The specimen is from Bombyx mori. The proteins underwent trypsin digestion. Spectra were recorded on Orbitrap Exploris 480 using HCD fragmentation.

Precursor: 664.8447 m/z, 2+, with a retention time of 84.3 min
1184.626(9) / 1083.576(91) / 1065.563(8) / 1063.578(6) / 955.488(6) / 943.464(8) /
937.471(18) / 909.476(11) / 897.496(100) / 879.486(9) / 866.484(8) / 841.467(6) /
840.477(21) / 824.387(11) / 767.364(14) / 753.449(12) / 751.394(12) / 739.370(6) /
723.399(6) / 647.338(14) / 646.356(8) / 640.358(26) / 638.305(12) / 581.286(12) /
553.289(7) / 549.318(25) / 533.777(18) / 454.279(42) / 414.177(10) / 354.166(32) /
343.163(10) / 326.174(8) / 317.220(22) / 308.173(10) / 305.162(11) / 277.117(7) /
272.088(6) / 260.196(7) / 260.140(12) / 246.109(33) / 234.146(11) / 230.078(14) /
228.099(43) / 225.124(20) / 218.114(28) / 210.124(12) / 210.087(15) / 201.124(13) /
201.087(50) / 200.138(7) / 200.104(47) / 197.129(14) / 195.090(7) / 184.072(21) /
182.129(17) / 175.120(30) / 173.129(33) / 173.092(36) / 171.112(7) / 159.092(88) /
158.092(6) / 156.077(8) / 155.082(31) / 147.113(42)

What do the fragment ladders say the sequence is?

The precursor ion (m/z 664.8447, charge 2+) has a neutral mass of 1327.675 Da.

y series, C-terminal residue first, counted from water plus a proton (19.018):
y1 147.113: +128.095 = K
y2 260.196: +113.083 = L/I
y3 317.220: +57.024 = G
y4 454.279: +137.059 = H
y5 640.358: +186.079 = W
y6 753.449: +113.091 = L/I
y7 840.477: +87.028 = S
y8 897.496: +57.019 = G
y9 1083.576: +186.080 = W
y10 1184.626: +101.050 = T
From the last y ion up to MH+: 144.06 = S with the terminal +57.02

Answer: the peptide is (cam)-STWGSLWHGIK, with calculated mass 1327.667 Da. The mass differences alone cannot distinguish L from I.

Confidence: highly likely, 85%
Annotated peaks: y1 = 147.113, imm W = 159.092, internal GI = 171.112, internal SL-CO = 173.129, internal HG = 195.090, internal SL = 201.124, a2 = 218.114, b2-H2O = 228.099, b2 = 246.109, y2 = 260.196, internal HGI = 308.173, y3 = 317.220, b3-H2O = 414.177, y4 = 454.279, y9-NH3++ = 533.777, y5 = 640.358, y6 = 753.449, y7 = 840.477, y8-H2O = 879.486, y8 = 897.496, y9-H2O = 1065.563, y9 = 1083.576, y10 = 1184.626